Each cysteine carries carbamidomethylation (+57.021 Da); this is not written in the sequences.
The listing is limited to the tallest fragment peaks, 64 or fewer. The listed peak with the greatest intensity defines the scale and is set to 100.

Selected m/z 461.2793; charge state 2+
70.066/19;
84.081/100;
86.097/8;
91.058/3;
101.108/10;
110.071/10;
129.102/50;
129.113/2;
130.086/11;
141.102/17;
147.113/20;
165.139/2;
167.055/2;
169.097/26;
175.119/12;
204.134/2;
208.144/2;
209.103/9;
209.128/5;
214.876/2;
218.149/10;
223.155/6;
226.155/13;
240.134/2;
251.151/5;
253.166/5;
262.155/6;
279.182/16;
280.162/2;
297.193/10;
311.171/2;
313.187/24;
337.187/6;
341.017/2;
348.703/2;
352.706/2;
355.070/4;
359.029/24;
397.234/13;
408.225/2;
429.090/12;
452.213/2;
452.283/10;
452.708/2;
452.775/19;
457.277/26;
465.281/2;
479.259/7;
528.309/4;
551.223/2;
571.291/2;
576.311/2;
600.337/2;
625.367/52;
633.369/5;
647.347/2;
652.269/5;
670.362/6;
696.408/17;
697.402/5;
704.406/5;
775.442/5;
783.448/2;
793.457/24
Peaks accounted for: 84.08: K-17 immonium, 625.37: y7, 129.10: y1-18, 457.28: y5, 169.10: internal PA, 313.19: y7^2, 793.46: y9, 147.11: y1, 70.07: P immonium, 452.78: precursor-17^2, 141.10: internal PA-28, 696.41: y8, 279.18: b3-18, 226.16: b2, 397.23: y9^2, 130.09: y1-17, 101.11: a1, 452.28: precursor-18^2, 218.15: y2, 297.19: b3, 479.26: internal PAPAAA, 337.19: internal PAPA, 775.44: b9, 633.37: b7, 704.41: b8, 209.13: b2-17, 528.31: y6, 240.13: internal APA, 465.28: b5, 408.23: internal PAPAA, 311.17: internal APAA, 208.14: b2-18, 348.70: y8^2, 352.71: b8^2, 280.16: b3-17
Best candidate: KPAPAPAAAK
Match confidence: 99%
Also possible: n/a
Molecular formula: C42H72N12O11
Error: -0.3 ppm
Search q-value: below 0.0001
Protein's organism: Nasonia vitripennis
Observed mass: 920.544 Da
Order not fixed by the main ion series: P6-A7

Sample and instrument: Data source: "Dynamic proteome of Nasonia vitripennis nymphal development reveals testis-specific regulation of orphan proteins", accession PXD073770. The biological material was derived from Nasonia vitripennis. The digesting enzyme was trypsin. The data come from Q Exactive HF.